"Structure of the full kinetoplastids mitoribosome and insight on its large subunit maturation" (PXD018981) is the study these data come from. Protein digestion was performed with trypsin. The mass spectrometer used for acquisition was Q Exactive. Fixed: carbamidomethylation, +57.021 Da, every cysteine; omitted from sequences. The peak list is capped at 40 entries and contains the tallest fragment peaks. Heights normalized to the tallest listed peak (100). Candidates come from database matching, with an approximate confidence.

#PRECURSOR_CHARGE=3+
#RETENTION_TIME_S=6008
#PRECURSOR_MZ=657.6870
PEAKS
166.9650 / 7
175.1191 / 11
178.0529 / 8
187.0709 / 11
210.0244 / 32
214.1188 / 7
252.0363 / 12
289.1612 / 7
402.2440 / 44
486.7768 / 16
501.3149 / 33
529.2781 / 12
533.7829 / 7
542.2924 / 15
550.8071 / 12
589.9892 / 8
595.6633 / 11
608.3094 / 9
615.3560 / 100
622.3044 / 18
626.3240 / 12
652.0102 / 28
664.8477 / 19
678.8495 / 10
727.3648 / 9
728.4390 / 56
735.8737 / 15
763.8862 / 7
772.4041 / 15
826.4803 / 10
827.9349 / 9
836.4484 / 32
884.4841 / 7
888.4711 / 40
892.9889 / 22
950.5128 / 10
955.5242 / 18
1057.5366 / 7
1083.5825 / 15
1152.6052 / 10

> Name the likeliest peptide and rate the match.
ADLKRLEEQCLNVINR, 0.99

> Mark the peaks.
175.1191 → y1
187.0709 → b2
214.1188 → internal NV
289.1612 → y2
402.2440 → y3
501.3149 → y4
533.7829 → b9-NH3^2+
542.2924 → b9^2+
595.6633 → y14^3+
615.3560 → y5
622.3044 → b10^2+
652.0102 → prec-NH3^3+
678.8495 → b11^2+
727.3648 → b12-NH3^2+
728.4390 → y6
735.8737 → b12^2+
763.8862 → y12-NH3^2+
772.4041 → y12^2+
826.4803 → b7
827.9349 → y13-NH3^2+
836.4484 → y13^2+
884.4841 → y14-NH3^2+
888.4711 → y7
892.9889 → y14^2+
950.5128 → y15^2+
955.5242 → b8
1083.5825 → b9